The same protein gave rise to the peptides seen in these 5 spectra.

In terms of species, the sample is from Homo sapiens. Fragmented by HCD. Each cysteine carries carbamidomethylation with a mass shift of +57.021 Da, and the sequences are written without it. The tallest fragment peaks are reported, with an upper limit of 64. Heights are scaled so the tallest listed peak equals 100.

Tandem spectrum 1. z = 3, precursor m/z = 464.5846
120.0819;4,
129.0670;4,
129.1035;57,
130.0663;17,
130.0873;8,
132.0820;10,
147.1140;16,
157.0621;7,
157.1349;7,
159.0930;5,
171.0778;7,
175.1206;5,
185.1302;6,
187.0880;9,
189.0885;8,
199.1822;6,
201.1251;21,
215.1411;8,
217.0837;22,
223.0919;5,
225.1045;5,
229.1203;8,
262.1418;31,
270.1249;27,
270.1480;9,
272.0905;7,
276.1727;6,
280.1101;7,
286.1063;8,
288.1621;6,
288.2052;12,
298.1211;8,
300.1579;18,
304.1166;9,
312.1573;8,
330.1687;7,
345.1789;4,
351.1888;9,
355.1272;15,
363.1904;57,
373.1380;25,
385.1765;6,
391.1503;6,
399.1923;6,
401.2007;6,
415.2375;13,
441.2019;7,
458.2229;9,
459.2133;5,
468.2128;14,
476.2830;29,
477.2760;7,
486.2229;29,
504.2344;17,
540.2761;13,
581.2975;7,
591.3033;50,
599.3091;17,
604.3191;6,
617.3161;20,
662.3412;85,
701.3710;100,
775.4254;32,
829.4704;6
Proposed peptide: TDSSLLLADITDK
How sure: very strong
Peak assignments: 662.3412: y6, 129.1035: y1-H2O, 363.1904: y3, 591.3033: y5, 775.4254: y7, 262.1418: y2, 486.2229: b5-H2O, 373.1380: b4-H2O, 217.0837: b2, 201.1251: internal SL, 617.3161: b6, 300.1579: internal LAD, 504.2344: b5, 599.3091: b6-H2O, 147.1140: y1, 304.1166: b3, 229.1203: internal DI, 215.1411: internal IT, 130.0873: y1-NH3, 312.1573: internal DIT-H2O, 286.1063: b3-H2O, 189.0885: a2, 330.1687: internal DIT, 157.1349: internal LA-CO, 185.1302: internal LA, 391.1503: b4, 345.1789: y3-H2O

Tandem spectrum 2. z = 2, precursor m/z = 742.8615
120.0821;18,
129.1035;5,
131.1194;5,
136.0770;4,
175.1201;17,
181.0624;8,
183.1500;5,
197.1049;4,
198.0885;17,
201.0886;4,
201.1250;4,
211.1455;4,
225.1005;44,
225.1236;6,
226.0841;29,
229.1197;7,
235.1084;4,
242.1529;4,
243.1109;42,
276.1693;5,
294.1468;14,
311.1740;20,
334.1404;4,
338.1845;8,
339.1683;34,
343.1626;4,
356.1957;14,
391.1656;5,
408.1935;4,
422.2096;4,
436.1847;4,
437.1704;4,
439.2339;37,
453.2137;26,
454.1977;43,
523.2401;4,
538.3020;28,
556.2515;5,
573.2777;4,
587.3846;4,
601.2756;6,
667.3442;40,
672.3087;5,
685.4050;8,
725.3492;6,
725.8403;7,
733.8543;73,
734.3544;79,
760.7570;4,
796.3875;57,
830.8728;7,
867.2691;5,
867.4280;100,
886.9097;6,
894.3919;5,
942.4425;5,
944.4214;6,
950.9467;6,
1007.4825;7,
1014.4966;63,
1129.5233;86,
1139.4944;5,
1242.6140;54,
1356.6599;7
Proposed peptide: QNIDFAEEVYTR
How sure: very strong
Peak assignments: 867.4280: y7, 1129.5233: y9, 734.3544: precursor-H2O(2+) isotope, 733.8543: precursor-H2O(2+), 1014.4966: y8, 796.3875: y6, 1242.6140: y10, 225.1005: b2-H2O, 454.1977: b4-NH3, 243.1109: b2, 667.3442: y5, 439.2339: y3, 339.1683: b3-NH3, 226.0841: b2-NH3, 538.3020: y4, 453.2137: b4-H2O, 120.0821: imm(F), 175.1201: y1, 356.1957: b3, 338.1845: b3-H2O, 229.1197: internal ID, 1356.6599: y11, 276.1693: y2, 672.3087: b6-NH3, 136.0770: imm(Y), 422.2096: y3-NH3, 343.1626: internal NID, 201.1250: internal ID-CO, 201.0886: internal AE, 334.1404: internal DFA

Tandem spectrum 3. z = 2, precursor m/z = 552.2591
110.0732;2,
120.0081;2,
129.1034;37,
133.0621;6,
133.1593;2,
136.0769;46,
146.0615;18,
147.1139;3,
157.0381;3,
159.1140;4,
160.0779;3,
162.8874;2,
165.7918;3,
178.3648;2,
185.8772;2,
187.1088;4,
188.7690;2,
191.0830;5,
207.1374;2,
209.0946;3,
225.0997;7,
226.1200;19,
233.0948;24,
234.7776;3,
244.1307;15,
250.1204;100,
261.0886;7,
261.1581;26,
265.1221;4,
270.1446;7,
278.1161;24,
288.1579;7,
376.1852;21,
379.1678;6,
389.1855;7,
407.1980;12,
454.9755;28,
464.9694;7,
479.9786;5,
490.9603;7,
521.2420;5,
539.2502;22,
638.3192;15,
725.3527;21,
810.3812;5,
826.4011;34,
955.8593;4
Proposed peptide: NYTSVYDKN
How sure: very strong
Peak assignments: 250.1204: a2, 136.0769: imm(Y), 826.4011: y7, 261.1581: y2, 278.1161: b2, 539.2502: y4, 376.1852: y3, 725.3527: y6, 244.1307: y2-NH3, 638.3192: y5, 407.1980: internal YDK, 261.0886: b2-NH3, 270.1446: internal TSV-H2O, 288.1579: internal TSV, 133.0621: y1, 379.1678: b3, 521.2420: y4-H2O, 159.1140: internal SV-CO, 265.1221: internal YT, 187.1088: internal SV

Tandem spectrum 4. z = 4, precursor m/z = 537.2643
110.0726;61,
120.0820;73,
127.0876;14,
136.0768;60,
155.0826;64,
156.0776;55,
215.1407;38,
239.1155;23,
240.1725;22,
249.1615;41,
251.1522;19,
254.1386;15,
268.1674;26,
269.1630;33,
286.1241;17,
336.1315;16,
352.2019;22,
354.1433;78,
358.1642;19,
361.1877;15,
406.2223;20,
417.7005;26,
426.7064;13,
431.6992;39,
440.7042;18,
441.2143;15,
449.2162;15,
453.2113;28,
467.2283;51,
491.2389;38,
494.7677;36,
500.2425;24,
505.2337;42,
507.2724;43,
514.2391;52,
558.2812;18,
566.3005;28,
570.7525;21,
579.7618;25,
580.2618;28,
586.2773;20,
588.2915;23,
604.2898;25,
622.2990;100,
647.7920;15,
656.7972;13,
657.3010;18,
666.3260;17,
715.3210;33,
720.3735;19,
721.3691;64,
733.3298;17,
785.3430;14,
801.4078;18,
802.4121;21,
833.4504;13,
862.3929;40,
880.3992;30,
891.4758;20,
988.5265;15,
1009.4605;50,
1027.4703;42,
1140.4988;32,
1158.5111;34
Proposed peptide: ELSHHEFFMPGLVDTHIH
How sure: very strong
Peak assignments: 622.2990: y5, 354.1433: internal DTH, 120.0820: imm(F), 155.0826: internal PG, 721.3691: y6, 110.0726: imm(H), 136.0768: y3(3+), 156.0776: y1, 514.2391: b8(2+), 467.2283: b4, 1009.4605: b8-H2O, 507.2724: y4, 1027.4703: b8, 505.2337: b8-H2O(2+), 862.3929: b7-H2O, 431.6992: b7-H2O(2+), 215.1407: a2, 494.7677: y9(2+), 1158.5111: b9, 715.3210: b6-H2O, 269.1630: y2, 1140.4988: b9-H2O, 880.3992: b7, 580.2618: b9(2+) isotope, 453.2113: internal VDTH, 268.1674: internal PGL, 604.2898: b5, 579.7618: b9(2+), 239.1155: internal TH, 352.2019: internal THI, 570.7525: b9-H2O(2+), 891.4758: y8, 406.2223: y3, 586.2773: b5-H2O, 251.1522: y2-H2O, 358.1642: b6-H2O(2+), 440.7042: b7(2+), 657.3010: b11(2+) isotope, 286.1241: internal MPG, 733.3298: b6, 336.1315: internal DTH-H2O, 361.1877: y6(2+), 988.5265: y9, 647.7920: b11-H2O(2+), 254.1386: y4(2+), 449.2162: b4-H2O, 127.0876: internal PG-CO, 656.7972: b11(2+)

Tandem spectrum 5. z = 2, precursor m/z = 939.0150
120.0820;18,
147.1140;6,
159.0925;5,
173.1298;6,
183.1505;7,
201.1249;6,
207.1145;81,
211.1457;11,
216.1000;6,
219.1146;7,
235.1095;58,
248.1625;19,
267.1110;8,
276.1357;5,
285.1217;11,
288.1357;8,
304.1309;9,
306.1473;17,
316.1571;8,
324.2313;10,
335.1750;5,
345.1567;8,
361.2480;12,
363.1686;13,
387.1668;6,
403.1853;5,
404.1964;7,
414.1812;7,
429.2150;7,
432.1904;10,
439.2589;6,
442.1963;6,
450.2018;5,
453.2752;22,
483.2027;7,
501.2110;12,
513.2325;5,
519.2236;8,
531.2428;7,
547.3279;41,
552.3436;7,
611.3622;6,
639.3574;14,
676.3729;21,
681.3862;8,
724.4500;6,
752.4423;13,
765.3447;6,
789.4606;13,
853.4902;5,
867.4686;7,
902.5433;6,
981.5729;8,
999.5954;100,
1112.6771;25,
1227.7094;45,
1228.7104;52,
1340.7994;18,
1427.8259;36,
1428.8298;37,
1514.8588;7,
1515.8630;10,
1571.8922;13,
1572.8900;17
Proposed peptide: SFAGSSIDLPLLEWLTK
How sure: very strong
Peak assignments: 999.5954: y8, 207.1145: a2, 235.1095: b2, 1228.7104: y10 isotope, 1227.7094: y10, 547.3279: y4, 1428.8298: y12 isotope, 1427.8259: y12, 1112.6771: y9, 453.2752: internal PLLE, 676.3729: y5, 248.1625: y2, 120.0820: imm(F), 1340.7994: y11, 306.1473: b3, 1572.8900: y14 isotope, 639.3574: internal PLLEW, 752.4423: internal PLLEWL, 789.4606: y6, 363.1686: b4, 1571.8922: y14, 361.2480: y3, 211.1457: internal LP, 324.2313: internal LPL, 1515.8630: y13 isotope, 432.1904: b5-H2O, 519.2236: b6-H2O, 345.1567: b4-H2O, 288.1357: b3-H2O, 1514.8588: y13, 183.1505: internal LP-CO, 219.1146: internal FA, 429.2150: internal LEW, 147.1140: y1, 173.1298: internal SI-CO, 201.1249: internal SI, 439.2589: internal IDLP, 216.1000: internal AGS, 765.3447: b8, 902.5433: y7, 159.0925: imm(W), 450.2018: b5, 403.1853: internal SSID, 335.1750: a4, 276.1357: internal FAG

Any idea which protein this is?
Guanine deaminase (GDA, Q9Y2T3).

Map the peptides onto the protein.
ELSHHEFFMPGLVDTHIH (67-84), SFAGSSIDLPLLEWLTK (89-105), QNIDFAEEVYTR (115-126), TDSSLLLADITDK (147-159), NYTSVYDKN (260-268).

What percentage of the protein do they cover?
Sequence coverage is 15% (69 of 454 residues).